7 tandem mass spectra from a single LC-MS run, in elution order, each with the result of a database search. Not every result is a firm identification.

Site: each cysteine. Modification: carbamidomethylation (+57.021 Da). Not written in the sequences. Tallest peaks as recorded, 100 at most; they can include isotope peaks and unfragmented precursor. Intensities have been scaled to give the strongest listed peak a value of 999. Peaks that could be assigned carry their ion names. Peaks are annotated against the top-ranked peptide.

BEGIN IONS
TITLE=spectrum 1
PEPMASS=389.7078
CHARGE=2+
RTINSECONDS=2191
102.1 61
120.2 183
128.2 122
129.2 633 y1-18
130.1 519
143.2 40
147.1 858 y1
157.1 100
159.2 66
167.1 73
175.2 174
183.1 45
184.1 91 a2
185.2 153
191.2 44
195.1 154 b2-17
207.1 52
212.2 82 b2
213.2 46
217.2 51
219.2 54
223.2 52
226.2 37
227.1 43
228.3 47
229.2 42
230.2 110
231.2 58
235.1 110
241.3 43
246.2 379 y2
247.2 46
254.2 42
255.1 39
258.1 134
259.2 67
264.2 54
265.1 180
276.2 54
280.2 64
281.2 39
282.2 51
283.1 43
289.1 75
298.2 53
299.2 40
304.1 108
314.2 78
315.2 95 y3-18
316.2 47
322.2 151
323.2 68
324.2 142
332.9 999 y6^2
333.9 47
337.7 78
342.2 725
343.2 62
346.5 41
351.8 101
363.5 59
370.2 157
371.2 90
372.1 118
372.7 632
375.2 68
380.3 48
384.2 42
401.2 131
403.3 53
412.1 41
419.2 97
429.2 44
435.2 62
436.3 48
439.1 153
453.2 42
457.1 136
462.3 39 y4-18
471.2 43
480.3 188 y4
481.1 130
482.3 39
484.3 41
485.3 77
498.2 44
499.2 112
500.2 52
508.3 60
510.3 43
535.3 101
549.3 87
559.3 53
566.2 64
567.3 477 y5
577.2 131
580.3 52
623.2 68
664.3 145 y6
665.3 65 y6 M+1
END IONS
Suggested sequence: NPSFSVK
Match confidence: very high
Precursor mass error: -1.4 ppm; Explained intensity: 34%

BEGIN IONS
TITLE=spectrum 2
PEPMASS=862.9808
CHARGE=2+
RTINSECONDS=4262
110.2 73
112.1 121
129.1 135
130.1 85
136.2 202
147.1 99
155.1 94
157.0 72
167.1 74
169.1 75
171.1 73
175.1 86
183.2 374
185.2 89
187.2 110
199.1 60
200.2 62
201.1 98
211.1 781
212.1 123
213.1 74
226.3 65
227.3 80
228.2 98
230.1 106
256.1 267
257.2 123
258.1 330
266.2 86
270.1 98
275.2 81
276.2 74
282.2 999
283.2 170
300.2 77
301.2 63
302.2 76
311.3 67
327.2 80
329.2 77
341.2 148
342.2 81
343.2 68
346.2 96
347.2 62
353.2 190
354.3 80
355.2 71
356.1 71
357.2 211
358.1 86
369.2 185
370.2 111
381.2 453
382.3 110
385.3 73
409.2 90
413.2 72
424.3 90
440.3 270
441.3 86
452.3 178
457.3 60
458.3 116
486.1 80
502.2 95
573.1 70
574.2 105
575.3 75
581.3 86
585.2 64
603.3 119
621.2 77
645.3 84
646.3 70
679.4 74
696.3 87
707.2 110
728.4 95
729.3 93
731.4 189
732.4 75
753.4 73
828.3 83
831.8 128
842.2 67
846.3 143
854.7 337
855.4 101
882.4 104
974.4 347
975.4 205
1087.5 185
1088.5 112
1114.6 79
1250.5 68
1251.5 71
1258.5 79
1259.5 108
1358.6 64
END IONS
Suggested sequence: no confident match

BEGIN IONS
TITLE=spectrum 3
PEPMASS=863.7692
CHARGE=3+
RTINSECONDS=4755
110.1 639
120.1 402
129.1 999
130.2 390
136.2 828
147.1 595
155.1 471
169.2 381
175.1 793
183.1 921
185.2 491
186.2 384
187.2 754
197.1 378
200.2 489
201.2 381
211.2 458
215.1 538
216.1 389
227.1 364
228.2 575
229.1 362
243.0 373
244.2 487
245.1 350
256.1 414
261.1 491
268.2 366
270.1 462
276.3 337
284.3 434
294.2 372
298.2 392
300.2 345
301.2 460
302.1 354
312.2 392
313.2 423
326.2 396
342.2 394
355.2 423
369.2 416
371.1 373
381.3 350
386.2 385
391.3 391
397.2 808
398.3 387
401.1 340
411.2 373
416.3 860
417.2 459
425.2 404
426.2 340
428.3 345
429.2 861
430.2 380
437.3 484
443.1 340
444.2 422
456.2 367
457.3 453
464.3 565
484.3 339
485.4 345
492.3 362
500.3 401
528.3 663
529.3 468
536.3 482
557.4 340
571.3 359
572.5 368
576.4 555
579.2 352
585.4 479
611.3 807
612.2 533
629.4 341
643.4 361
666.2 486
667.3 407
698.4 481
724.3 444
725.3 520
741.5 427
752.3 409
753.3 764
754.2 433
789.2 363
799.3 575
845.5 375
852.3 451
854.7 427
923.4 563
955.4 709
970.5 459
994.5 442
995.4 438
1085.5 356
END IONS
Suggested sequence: not identified

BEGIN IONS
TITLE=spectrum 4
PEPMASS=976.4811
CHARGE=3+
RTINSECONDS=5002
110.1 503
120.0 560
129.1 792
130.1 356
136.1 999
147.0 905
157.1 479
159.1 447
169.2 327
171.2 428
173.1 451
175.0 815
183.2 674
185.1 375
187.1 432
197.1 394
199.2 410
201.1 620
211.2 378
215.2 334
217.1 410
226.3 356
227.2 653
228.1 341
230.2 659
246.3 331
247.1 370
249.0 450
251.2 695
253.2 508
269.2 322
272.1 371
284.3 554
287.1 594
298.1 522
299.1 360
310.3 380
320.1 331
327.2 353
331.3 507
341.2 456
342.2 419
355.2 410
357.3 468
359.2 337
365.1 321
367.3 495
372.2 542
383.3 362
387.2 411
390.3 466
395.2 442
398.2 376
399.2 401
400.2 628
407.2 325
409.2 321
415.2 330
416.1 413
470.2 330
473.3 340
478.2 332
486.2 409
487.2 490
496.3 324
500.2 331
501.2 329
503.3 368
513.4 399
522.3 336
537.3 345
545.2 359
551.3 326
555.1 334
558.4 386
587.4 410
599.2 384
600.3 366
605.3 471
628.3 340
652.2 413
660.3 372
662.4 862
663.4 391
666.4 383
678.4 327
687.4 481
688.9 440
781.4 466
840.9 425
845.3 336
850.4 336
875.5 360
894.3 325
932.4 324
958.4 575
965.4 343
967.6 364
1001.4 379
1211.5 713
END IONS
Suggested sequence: no peptide assigned

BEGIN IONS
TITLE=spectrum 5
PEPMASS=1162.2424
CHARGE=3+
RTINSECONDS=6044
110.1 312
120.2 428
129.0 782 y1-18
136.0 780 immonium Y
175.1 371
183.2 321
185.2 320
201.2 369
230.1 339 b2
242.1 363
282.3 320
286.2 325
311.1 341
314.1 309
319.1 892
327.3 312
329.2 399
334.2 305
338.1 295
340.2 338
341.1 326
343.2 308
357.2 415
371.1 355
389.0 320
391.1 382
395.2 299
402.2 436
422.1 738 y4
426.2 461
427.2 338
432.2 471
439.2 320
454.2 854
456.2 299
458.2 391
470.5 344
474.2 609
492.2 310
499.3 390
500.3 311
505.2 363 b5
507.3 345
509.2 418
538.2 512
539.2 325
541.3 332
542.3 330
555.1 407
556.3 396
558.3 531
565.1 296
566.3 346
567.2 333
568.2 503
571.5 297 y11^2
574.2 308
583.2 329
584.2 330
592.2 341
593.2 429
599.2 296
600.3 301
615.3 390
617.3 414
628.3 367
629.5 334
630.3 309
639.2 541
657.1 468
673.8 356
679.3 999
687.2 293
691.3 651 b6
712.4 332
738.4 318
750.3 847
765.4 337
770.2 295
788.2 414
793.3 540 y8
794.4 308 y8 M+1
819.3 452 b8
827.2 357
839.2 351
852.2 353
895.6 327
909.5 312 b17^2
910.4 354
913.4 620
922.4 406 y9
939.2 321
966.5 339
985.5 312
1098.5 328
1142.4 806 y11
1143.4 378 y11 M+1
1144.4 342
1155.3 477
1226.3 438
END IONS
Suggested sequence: KTGFAWGAGVQM[Oxidation]NPLENIVVDVGYEGSNISSTK
Match confidence: high
Precursor mass error: +2.1 ppm; Explained intensity: 18%

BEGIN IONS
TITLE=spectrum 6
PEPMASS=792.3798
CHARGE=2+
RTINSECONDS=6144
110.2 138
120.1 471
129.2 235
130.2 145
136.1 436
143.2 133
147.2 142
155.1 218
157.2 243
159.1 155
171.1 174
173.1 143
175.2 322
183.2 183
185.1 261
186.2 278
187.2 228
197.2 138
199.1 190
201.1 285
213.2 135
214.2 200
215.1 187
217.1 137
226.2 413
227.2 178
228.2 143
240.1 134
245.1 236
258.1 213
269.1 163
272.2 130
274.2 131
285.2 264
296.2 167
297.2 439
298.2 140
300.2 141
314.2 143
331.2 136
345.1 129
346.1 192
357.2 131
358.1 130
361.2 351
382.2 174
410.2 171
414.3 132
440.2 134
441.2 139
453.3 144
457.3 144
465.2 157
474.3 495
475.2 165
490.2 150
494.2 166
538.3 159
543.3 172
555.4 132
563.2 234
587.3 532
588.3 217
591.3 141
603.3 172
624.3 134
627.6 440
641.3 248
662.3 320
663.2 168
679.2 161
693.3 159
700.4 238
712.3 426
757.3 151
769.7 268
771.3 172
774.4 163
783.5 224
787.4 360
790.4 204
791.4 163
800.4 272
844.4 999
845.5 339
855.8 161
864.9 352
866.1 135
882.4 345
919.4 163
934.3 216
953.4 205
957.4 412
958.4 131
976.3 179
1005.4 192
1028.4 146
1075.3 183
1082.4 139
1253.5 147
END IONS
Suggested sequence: no peptide assigned

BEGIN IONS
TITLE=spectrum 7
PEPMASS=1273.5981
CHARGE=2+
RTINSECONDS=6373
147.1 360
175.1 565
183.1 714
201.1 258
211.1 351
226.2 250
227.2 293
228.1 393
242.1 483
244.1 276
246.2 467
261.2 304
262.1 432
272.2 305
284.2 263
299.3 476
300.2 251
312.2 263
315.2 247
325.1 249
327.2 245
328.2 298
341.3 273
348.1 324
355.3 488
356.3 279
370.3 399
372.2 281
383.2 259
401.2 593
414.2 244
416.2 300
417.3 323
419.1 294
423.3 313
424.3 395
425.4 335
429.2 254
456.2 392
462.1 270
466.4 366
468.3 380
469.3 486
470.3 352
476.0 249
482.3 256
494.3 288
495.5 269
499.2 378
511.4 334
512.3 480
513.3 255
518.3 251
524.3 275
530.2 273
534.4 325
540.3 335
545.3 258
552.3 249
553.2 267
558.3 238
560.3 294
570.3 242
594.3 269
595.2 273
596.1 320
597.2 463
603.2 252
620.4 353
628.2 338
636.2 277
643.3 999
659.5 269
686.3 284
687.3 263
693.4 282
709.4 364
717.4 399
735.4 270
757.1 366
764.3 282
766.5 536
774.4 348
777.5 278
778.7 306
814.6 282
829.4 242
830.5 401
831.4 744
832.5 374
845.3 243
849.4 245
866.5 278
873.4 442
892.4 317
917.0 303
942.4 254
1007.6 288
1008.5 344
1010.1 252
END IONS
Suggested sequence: unassigned

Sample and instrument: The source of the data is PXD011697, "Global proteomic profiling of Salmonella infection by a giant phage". The specimen is from Salmonella phage SPN3US. Sample details: material: cells; medium: M9CA medium with glucose. enzyme=trypsin. Mass spectrometer: Orbitrap Fusion Lumos. Expect fragment mass errors of up to 0.5 m/z.